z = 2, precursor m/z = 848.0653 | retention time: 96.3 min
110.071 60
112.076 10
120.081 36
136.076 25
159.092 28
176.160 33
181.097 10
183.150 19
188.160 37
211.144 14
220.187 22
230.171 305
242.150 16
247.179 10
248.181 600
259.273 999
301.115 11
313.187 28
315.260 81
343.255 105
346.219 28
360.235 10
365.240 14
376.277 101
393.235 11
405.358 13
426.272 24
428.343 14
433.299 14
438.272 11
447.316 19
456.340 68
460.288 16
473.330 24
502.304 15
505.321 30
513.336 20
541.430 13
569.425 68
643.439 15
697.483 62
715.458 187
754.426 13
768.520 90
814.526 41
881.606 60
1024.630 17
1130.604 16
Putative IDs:
1) [+229.1629]-IIIQAIVPLEK[+229.1629] 99%
Molecular formula: C75[13C]8H145N15[15N]2O19; Calculated mass: 1694.1112 Da; Precursor error: +2.9 ppm; Explained intensity: 37%; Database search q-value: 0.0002; From protein: Polyketide synthase PksJ (pksJ, P40806); Observed mass: 1694.116 Da
Assigned peaks: {"tag ion": 230.17, "internal-IQA": 313.19, "a1": 315.26, "b1": 343.26, "y1": 376.28, "internal-IIQA": 426.27, "a2": 428.34, "b2": 456.34, "y2": 505.32, "a3": 541.43, "b3": 569.43, "b4": 697.48, "y4": 715.46, "b5": 768.52, "y5": 814.53, "b6": 881.61}

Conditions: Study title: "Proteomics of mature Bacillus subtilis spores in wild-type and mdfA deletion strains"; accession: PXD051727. The sample was sourced from Bacillus subtilis PY79. Digestion of the proteins employed trypsin. Data acquired on Orbitrap Fusion.